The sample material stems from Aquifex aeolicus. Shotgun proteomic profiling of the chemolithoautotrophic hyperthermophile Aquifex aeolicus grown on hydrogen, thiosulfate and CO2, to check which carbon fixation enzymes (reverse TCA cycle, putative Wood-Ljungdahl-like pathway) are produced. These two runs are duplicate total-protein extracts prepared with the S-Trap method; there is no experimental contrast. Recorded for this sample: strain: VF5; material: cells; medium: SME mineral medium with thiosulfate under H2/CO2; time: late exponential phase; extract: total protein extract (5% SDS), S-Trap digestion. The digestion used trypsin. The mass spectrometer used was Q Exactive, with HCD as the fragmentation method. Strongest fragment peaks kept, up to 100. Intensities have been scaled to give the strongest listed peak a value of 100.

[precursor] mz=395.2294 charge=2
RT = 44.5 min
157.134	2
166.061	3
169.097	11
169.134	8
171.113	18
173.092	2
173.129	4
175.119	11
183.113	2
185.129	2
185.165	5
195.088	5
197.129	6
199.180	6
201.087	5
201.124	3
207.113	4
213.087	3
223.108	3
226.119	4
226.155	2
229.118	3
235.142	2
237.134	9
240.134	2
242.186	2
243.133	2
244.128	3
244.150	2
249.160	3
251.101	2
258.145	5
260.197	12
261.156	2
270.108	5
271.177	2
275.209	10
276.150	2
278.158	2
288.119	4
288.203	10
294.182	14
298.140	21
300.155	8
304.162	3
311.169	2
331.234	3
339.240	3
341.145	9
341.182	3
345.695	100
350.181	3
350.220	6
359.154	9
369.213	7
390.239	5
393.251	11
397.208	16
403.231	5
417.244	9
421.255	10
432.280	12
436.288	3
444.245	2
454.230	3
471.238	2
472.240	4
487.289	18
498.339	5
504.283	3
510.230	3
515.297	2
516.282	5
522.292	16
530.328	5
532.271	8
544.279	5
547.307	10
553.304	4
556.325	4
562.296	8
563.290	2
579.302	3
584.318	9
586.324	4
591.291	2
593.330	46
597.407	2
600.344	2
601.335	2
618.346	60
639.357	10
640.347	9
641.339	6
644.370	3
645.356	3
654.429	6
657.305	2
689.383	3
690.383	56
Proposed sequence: VPAEVFK
Posterior probability: 99%
Modified residues: none | Formula: C38H60N8O10 | Monoisotopic mass: 788.4432 Da | From protein: Cobalamin synthesis related protein CobW (cobW, O66539) | Position in protein: 195-201 | Species: Aquifex aeolicus
Matched peaks: y6(2+) at 345.70; y6 at 690.38; y5 at 593.33; internal-PAE at 298.14; b4 at 397.21; y4 at 522.29; y2 at 294.18; y3 at 393.25; a2 at 169.13; internal-AEV at 300.16; a4 at 369.21; b2 at 197.13; internal-PAEVF at 544.28; y4-H2O at 504.28